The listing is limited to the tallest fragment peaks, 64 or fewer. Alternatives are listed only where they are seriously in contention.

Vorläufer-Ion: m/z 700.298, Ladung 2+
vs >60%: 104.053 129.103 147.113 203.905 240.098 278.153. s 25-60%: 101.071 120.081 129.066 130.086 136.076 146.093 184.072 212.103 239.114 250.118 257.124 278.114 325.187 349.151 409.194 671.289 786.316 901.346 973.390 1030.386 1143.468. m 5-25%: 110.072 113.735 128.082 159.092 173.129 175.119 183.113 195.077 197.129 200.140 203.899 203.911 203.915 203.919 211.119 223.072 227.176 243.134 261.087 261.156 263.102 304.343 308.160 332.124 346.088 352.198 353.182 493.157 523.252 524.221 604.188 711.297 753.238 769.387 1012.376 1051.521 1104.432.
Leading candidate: QQIEDDFDMMK (prob. 99%)
PTMs: none | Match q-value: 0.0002 | Order not shown by the fragments: none
Identified fragments: 101.071 a1, 104.053 Imm-M, 120.081 Imm-F, 129.103 y1-H2O, 130.086 y1-NH3, 147.113 y1, 239.114 b2-H2O, 240.098 b2-NH3, 243.134 internal IE, 257.124 b2, 263.102 internal DF, 278.153 y2, 352.198 b3-H2O, 353.182 b3-NH3, 409.194 y3, 493.157 internal DDFD, 524.221 y4, 671.289 y5, 711.297 b6-H2O, 786.316 y6, 901.346 y7, 973.390 b8-H2O, 1012.376 y8-H2O, 1030.386 y8, 1104.432 b9-H2O, 1143.468 y9

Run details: Protein cleavage by trypsin. Instrument = Q Exactive.